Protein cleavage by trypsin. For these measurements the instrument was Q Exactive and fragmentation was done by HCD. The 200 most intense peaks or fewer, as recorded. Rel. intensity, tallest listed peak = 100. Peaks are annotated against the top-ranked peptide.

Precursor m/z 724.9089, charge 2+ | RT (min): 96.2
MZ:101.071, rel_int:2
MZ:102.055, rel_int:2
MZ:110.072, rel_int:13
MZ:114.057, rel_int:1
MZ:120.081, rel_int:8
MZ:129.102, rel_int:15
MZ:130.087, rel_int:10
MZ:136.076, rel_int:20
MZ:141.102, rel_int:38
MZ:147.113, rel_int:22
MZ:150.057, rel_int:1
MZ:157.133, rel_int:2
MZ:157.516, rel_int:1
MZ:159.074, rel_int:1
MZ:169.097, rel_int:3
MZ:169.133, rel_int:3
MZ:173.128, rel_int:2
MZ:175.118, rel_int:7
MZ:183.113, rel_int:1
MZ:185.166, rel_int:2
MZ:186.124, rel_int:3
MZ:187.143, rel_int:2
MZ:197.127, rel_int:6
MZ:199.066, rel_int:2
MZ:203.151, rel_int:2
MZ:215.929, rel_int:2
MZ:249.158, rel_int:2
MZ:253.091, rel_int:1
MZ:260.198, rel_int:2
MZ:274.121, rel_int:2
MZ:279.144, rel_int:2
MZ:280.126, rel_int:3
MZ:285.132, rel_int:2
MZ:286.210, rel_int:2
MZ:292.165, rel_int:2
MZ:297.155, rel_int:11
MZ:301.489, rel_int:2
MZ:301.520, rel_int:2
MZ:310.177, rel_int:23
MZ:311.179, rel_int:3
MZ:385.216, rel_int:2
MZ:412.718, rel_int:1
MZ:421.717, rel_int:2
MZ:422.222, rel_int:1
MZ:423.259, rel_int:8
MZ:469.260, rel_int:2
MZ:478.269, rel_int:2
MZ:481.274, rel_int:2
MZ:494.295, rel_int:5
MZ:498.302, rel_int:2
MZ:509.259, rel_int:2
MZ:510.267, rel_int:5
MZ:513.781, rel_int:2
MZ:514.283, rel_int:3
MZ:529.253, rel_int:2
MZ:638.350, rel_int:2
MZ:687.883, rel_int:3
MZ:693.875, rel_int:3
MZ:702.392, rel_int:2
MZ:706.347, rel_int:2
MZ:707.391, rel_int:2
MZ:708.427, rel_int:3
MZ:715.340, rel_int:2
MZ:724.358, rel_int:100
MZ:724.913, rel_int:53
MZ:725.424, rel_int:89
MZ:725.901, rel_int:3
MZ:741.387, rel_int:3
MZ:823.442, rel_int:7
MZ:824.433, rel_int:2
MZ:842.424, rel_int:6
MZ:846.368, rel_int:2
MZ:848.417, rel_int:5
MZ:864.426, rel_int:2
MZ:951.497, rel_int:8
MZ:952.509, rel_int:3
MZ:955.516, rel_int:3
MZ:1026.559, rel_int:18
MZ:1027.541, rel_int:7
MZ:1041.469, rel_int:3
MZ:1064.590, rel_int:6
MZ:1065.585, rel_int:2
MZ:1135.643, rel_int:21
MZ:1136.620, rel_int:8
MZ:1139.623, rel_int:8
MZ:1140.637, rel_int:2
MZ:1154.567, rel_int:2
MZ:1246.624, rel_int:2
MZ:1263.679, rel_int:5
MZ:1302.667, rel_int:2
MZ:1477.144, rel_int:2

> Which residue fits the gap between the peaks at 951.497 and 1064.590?
The distance between the peaks is 113.093, which fits the residue mass of leucine or isoleucine (L/I), 113.084.

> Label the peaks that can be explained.
ion	m/z
y1 +K	147.113
y2 +Y	310.177
y3 +L	423.259
y4 +A	494.295
y6 +TL	708.427
y7 +D	823.442
y8 +Q	951.497
y9 +L	1064.590
y10 +A	1135.643
y11 +Q	1263.679
b3 +K[Carbamidomethyl]QA	385.216
b4 +L	498.302
b6 +QD	741.387
b7 +T	842.424
b7(2+)	421.717
b8 +L	955.516
b8(2+)	478.269
b9 +A	1026.559
b9(2+)	513.781
b10 +L	1139.623
y1-H2O	129.102
y1-NH3	130.087
y2-H2O	292.165
b2-NH3	297.155
b4-NH3	481.274
b7-H2O	824.433
b7-H2O(2+)	412.718
b8-H2O(2+)	469.260
immonium Q	101.071
immonium Y	136.076
y2 M+1	311.179
b7(2+) M+1	422.222
y9 M+1	1065.585

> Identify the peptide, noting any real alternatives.
K[Carbamidomethyl]QALQDTLALYK (fairly high)